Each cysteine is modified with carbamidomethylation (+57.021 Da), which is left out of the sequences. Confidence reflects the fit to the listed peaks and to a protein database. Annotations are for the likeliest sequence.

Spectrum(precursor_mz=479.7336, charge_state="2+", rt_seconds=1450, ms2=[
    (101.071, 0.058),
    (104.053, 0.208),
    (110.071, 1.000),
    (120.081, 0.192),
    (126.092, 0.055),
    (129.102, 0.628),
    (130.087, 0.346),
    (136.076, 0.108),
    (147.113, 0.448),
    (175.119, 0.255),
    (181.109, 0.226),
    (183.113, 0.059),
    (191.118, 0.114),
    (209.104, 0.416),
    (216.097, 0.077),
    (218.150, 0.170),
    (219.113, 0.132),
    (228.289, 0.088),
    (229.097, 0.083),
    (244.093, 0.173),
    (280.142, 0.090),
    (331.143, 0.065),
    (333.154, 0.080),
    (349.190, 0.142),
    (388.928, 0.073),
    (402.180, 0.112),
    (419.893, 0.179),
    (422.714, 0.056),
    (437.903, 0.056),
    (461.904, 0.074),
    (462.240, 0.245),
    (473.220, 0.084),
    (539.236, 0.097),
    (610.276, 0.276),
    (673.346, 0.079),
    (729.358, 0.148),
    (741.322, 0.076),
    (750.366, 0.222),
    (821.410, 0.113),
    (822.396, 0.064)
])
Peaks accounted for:
| m/z | ion |
|---|---|
| 104.053 | imm(M) |
| 110.071 | imm(H) |
| 129.102 | y1-H2O |
| 130.087 | y1-NH3 |
| 147.113 | y1 |
| 181.109 | a2 |
| 209.104 | b2 |
| 218.150 | y2 |
| 280.142 | b3 |
| 331.143 | int. AMAG |
| 349.190 | y3 |
| 539.236 | b6 |
| 610.276 | b7 |
| 741.322 | b8 |
| 750.366 | y8 |
| 821.410 | y9 |
Best candidate: HAAMAGAMAK, very high
Chemical formula: C39H67N13O11S2 | Theoretical neutral mass: 957.4524 Da | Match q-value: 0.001 | Observed mass: 957.453 Da | Peptide ends: one end was not made by the enzyme | Residues whose order the peaks leave open: M4-G6

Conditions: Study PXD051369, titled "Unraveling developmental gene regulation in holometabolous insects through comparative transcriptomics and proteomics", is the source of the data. Species sampled: Bombyx mori. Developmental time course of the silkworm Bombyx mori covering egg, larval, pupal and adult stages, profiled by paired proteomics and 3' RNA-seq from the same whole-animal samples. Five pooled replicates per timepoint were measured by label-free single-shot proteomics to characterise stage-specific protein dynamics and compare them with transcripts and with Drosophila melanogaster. Recorded for this sample: material: whole animal; time: egg, freshly laid (white); stage: egg. The protease here was trypsin. Instrument and fragmentation method: Orbitrap Exploris 480, HCD.